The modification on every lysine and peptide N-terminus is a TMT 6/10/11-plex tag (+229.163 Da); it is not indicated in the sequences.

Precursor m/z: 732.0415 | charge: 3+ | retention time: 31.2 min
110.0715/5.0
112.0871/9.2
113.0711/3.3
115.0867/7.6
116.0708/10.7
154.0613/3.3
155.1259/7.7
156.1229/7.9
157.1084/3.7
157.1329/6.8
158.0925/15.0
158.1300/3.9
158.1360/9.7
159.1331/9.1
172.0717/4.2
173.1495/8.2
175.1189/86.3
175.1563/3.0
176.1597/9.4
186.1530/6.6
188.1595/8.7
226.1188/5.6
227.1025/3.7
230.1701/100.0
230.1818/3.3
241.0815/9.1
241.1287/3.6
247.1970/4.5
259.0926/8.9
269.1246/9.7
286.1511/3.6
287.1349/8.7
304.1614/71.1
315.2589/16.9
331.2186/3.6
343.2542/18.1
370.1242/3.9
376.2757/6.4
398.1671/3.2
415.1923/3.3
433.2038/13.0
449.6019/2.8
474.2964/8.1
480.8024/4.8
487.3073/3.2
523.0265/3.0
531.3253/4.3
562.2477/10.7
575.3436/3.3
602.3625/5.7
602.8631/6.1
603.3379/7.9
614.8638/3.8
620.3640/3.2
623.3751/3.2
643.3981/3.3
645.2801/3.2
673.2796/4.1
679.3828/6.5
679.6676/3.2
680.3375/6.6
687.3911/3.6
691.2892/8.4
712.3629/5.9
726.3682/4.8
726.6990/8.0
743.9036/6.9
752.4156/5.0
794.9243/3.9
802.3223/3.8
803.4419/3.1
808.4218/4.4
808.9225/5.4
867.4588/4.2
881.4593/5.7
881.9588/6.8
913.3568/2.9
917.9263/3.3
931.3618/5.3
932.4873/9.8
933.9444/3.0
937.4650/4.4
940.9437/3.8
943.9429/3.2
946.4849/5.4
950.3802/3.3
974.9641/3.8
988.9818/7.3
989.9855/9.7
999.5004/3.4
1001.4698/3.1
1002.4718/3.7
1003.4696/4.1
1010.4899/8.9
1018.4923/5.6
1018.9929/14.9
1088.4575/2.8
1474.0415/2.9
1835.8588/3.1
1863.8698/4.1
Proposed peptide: LMEKEREEEEEER
Estimated confidence: confident, 99%
Could also be: n/a
Calculated mass: 2193.0989 Da | Error: +1.7 ppm | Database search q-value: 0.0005 | Protein match: Cupin type-1 domain-containing protein (KIW84_024656, A0A9D5BCZ9) | Residues: 422-434 | Species: Pisum sativum
Ions assigned:
ion	m/z
tag ion	230.17
y1	175.12
y2	304.16
b1	343.25
a1	315.26
y1-NH3	158.09
y3	433.20
y4	562.25
imm(R-NH3)	112.09
int. EE-H2O	241.08
int. EE	259.09
y2-NH3	287.13
y5	691.29
b2	474.30
precursor-NH3(3+) 13C	726.70
b3	603.34
b8-NH3(2+)	743.90
b10(2+) 13C	881.96
b7-NH3(2+)	679.38
b10(2+)	881.46
b9-NH3(2+) 13C	808.92
y7-H2O	931.36
b8(2+)	752.42
precursor-NH3(3+)	726.37
b4(2+)	480.80
b9-NH3(2+)	808.42
b11-NH3(2+)	937.47
y5-H2O	673.28
b6-NH3(2+)	614.86
y6-H2O	802.32
y1-H2O	157.11
y2-H2O	286.15
y12-NH3(2+)	917.93
y3-H2O	415.19
a3	575.34
int. EK	487.31
b6(2+)	623.38
y8-NH3	1088.46

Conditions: Taxonomy: Lathyrus oleraceus subsp. oleraceus. Recorded for this sample: material: seed protein isolate. The digestion used trypsin. Spectra were acquired by HCD fragmentation; the instrument was Q Exactive.